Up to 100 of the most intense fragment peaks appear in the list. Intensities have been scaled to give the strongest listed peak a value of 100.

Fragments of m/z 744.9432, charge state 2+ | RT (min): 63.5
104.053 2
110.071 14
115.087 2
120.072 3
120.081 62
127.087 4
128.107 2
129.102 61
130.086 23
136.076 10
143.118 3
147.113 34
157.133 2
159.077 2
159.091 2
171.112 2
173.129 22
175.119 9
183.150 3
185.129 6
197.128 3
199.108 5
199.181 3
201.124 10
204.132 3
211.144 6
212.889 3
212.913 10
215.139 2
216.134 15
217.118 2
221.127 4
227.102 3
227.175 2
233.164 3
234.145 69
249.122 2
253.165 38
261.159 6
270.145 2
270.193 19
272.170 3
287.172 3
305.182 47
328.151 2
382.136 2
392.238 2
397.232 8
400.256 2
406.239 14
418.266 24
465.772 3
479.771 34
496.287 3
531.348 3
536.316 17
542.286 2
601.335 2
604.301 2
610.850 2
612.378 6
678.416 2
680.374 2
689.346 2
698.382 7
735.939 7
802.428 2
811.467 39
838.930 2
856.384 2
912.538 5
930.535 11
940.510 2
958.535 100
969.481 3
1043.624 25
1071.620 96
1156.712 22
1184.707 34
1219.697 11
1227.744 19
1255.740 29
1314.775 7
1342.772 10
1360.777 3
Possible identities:
* LRPETTLFIIASK - 0.99
Modifications: none
Calculated mass: 1487.8712 Da
Error: +0.5 ppm
Matched intensity: 86%
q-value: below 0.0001
Residues the ladder does not order: L1-R2, P3-E4
Assigned peaks:
120.081	immonium F
129.102	y1-18
130.086	y1-17
147.113	y1
157.133	int. IA-28
159.077	int. AS
185.129	int. IA
197.128	int. TL-18
199.108	int. PE-28
199.181	int. II-28
215.139	int. TL
216.134	y2-18
217.118	y2-17
227.102	int. PE
227.175	int. II
233.164	int. LF-28
234.145	y2
253.165	b2-17
261.159	int. LF
270.193	b2
287.172	y3-18
305.182	y3
328.151	int. PET
397.232	b7-18^2
400.256	y4-18
406.239	b7^2
418.266	y4
479.771	b8^2
496.287	b4
531.348	y5
536.316	b9^2
542.286	int. PETTL
678.416	y6
680.374	b6-18
689.346	int. PETTLF
698.382	b6
735.939	parent-18^2
811.467	b7
930.535	a8
958.535	b8
1043.624	a9
1071.620	b9
1156.712	a10
1184.707	b10
1219.697	y11
1227.744	a11
1255.740	b11
1314.775	a12
1342.772	b12

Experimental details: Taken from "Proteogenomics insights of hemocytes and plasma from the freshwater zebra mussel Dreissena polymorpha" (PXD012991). The sample was sourced from Dreissena polymorpha. The proteins had been digested by trypsin. Data were collected on Q Exactive.